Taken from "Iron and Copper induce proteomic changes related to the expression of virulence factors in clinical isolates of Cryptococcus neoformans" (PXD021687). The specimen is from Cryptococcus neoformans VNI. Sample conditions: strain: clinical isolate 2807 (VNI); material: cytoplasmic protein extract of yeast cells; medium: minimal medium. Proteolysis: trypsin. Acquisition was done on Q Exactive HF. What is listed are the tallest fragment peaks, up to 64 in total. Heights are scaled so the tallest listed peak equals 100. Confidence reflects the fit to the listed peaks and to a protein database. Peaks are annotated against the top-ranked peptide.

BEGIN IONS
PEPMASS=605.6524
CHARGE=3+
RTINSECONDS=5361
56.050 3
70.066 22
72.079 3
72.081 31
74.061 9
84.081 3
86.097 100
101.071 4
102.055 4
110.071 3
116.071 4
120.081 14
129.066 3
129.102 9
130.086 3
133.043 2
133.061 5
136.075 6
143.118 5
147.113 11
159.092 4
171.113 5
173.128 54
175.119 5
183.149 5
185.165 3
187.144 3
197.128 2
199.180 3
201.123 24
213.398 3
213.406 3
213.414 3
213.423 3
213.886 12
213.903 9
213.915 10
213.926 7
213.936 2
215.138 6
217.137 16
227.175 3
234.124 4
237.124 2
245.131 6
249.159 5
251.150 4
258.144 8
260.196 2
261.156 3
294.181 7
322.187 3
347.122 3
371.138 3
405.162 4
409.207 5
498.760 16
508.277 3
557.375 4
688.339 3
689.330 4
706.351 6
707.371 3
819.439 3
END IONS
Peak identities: 147.11 y1, 74.06 y1(2+), 689.33 y6, 498.76 y9(2+), 251.15 b2, 322.19 b3, 706.35 b7, 819.44 b8, 129.10 y1-18, 130.09 y1-17, 688.34 b7-18, 70.07 immonium P, 84.08 immonium K-17, 86.10 immonium L/I, 110.07 immonium H, 159.09 immonium W
ID: HIAPADTLPPIPDSWGK
Match probability: 0.90
Lower-ranked matches: none found
Molecular formula: C84H127N21O24 | Calculated monoisotopic mass: 1813.9363 Da | Error: -0.5 ppm | Cleavages seen: 6 of 16 | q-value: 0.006 | Protein: N-acetyltransferase domain-containing protein (CNAG_02047, J9VMR4) | Location: 128-144 | Order not shown by the fragments: H1-I2, P4-T7, P9-I11, P12-G16